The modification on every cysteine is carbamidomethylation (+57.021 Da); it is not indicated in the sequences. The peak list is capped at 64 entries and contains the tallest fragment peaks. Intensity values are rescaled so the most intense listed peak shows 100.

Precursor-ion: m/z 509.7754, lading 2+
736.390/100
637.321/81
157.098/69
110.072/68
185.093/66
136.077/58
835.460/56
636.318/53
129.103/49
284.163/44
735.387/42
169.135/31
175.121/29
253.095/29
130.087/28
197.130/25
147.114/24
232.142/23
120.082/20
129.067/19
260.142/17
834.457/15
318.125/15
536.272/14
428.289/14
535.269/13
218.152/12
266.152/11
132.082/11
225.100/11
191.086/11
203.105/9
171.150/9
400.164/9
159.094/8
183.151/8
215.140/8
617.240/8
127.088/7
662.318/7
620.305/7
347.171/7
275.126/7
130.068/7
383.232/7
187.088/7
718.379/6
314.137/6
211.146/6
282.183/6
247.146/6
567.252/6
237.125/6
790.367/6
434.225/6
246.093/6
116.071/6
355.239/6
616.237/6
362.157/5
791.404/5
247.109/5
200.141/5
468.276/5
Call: SPVVTTVCR
Est. probability: 0.99
Mods: only the fixed ones | Bond coverage: 6 of 8 | Protein match: Fumarylacetoacetase (693082, Q2F699) | Protein positions: 310-318 | Species: Bombyx mori | Residues whose order the peaks leave open: S1-P2, V7-C8
Marked peaks:
* 157.098 = a2
* 175.121 = y1
* 185.093 = b2
* 266.152 = b3-18
* 284.163 = b3
* 318.125 = y2-17
* 355.239 = a4
* 383.232 = b4
* 434.225 = y3
* 535.269 = y4
* 636.318 = y5
* 735.387 = y6
* 834.457 = y7

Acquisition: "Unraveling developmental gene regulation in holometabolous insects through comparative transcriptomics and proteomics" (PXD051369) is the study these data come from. Organism: Bombyx mori. Conditions of this sample: material: whole animal; time: egg, freshly laid (white); stage: egg. Cleaved with trypsin. Instrument: Orbitrap Exploris 480; fragmentation: HCD.